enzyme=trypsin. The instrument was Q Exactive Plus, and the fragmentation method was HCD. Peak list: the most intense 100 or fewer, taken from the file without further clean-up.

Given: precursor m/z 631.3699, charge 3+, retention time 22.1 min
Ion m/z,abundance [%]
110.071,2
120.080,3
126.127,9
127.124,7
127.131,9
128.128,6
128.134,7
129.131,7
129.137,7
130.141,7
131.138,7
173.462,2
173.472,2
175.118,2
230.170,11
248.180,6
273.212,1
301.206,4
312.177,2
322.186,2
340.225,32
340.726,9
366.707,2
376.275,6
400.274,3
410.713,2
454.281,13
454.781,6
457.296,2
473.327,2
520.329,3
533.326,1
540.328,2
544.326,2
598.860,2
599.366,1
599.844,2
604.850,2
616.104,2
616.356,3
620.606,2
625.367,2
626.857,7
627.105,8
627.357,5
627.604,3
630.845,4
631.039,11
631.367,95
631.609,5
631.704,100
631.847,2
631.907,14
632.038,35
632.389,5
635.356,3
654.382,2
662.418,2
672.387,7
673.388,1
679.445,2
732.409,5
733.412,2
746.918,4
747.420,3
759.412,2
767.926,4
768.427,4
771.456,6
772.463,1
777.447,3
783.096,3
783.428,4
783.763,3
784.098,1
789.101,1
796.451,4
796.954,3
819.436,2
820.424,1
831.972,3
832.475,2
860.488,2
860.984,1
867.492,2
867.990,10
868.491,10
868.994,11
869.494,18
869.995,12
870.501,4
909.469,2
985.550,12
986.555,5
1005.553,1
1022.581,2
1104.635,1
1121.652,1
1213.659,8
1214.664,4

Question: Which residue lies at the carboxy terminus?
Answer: That is lysine (K).

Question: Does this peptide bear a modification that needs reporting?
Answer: Yes: a TMT 6/10/11-plex tag on the N-terminus and a TMT 6/10/11-plex tag on K13.

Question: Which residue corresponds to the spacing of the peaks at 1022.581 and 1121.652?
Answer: The two peaks differ by 99.071; this matches valine (V), residue mass 99.068.

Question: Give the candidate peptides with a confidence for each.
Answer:
1. [+229.1629]-AVGSQVVDIDFRK[+229.1629] 99%

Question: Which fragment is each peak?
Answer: 631.704 p+++ isotope, 631.367 p+++, 632.038 p+++ 2nd isotope, 340.225 y3++, 454.281 y5++, 985.550 b8, 230.170 cleaved tag, 127.131 reporter, 126.127 reporter, 340.726 y3++ isotope, 1213.659 b10, 127.124 reporter, 128.134 reporter, 130.141 reporter, 129.131 reporter, 129.137 reporter, 131.138 reporter, 672.387 b5, 128.128 reporter, 376.275 y1, 771.456 b6, 454.781 y5++ isotope, 986.555 b8 isotope, 796.451 y12++, 746.918 y11++, 1214.664 b10 isotope, 301.206 b1, 120.080 imm F, 747.420 y11++ isotope, 777.447 y4-NH3, 796.954 y12++ isotope, 400.274 b2, 625.367 p-H2O+++, 679.445 y3, 544.326 b4, 457.296 b3, 1022.581 y6, 654.382 b5-H2O, 662.418 y3-NH3, 1005.553 y6-NH3, 673.388 b5 isotope, 772.463 b6 isotope, 1121.652 y7, 273.212 a1

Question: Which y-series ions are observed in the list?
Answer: y1, y3, y5, y6, y7, y11 and y12.

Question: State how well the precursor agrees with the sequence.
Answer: m/z calculated: 631.3717. Resulting error: -2.9 ppm.

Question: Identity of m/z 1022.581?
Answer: The ion at m/z 1022.581 is y6, corresponding to the last 6 residues (DIDFRK), charge 1+.

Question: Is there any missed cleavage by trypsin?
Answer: No cut occurred after R12, so the count is 1.